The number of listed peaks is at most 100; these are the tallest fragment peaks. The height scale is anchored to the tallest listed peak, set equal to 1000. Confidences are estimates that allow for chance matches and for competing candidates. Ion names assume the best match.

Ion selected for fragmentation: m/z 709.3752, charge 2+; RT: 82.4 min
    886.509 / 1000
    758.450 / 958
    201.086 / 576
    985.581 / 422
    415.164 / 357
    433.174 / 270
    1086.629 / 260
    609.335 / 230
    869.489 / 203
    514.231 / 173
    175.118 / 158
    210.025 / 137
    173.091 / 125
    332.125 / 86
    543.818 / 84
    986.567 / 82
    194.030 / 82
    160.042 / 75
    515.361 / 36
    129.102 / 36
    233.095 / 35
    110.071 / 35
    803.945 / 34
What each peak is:
  173.091 a2
  175.118 y1
  201.086 b2
  233.095 MT internal
  332.125 b3
  415.164 b4-18
  433.174 b4
  514.231 b5-18
  515.361 y4
  543.818 y10^2
  609.335 y11^2
  758.450 y7
  869.489 y8-17
  886.509 y8
  985.581 y9
  1086.629 y10
Sequences that fit:
1. AEMTVQGADIVKR [99%]
Mods: none | Formula: C59H104N18O20S | Intensity explained: 91% | Source protein: Methyl-accepting chemotaxis protein McpS (mcpS, Q88E10) | Position in protein: 255-267 | Protein's organism: Pseudomonas putida | Precursor neutral mass: 1416.736 Da

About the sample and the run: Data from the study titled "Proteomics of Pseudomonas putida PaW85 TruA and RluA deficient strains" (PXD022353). The sample derives from Pseudomonas putida KT2440. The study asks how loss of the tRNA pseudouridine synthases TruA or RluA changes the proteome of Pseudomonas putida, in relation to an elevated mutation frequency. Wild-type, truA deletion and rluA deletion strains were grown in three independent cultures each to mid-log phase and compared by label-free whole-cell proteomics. Sample details: strain: PaW85 (KT2440 isogenic); material: whole cells; genotype: rluA deletion; medium: M9 glucose + casamino acids; time: mid-log phase. Proteins were digested with trypsin. The spectra were recorded on LTQ Orbitrap XL.